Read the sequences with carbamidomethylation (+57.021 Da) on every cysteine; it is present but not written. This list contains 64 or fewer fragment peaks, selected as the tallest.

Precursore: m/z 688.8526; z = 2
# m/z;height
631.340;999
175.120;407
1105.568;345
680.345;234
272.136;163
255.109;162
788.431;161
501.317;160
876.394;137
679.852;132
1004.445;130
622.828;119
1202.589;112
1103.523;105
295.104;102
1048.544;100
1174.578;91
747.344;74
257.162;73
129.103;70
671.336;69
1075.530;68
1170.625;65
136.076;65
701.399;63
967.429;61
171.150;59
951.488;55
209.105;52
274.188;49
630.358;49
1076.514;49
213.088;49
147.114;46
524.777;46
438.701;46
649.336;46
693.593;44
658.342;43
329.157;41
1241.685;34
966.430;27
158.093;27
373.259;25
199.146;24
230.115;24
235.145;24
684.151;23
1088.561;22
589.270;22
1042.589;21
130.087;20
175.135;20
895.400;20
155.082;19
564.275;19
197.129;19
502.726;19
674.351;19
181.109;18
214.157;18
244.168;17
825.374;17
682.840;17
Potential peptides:
#1 DRGPYSAEQVVR - secure, 99%
Modifications: none; Mass error: +4.5 ppm; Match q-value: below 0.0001; Protein: Aluminum induced protein with YGL and LRDR motifs (At3g22850, Q9LIL3); Location: 114-125; Protein's organism: Arabidopsis thaliana; Order taken from the database: none
Interpreted peaks: 175.120: y1 | 274.188: y2 | 373.259: y3 | 501.317: y4 | 630.358: y5 | 701.399: y6 | 788.431: y7 | 951.488: y8 | 1048.544: y9 | 524.777: y9²⁺ | 1105.568: y10 | 631.340: y11²⁺ | 272.136: b2 | 329.157: b3 | 589.270: b5 | 747.344: b7 | 876.394: b8 | 438.701: b8²⁺ | 1004.445: b9 | 502.726: b9²⁺ | 1103.523: b10 | 1202.589: b11 | 158.093: y1-NH3 | 257.162: y2-NH3 | 622.828: y11-NH3²⁺ | 255.109: b2-NH3 | 679.852: precursor-H2O²⁺ | 680.345: precursor-NH3²⁺ | 155.082: internal GP | 171.150: internal VV-CO | 199.146: internal VV | 136.076: immonium Y

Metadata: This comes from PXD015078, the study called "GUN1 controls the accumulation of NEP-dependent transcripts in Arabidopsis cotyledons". This sample is of Arabidopsis thaliana origin. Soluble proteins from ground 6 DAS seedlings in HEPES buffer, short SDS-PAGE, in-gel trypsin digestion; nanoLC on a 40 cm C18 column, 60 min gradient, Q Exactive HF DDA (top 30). The sample: strain: Col-0; genotype: wild type; material: seedlings (cotyledons); treatment: lincomycin; time: 6 days after sowing; extract: soluble protein fraction. Proteolysis was carried out with trypsin.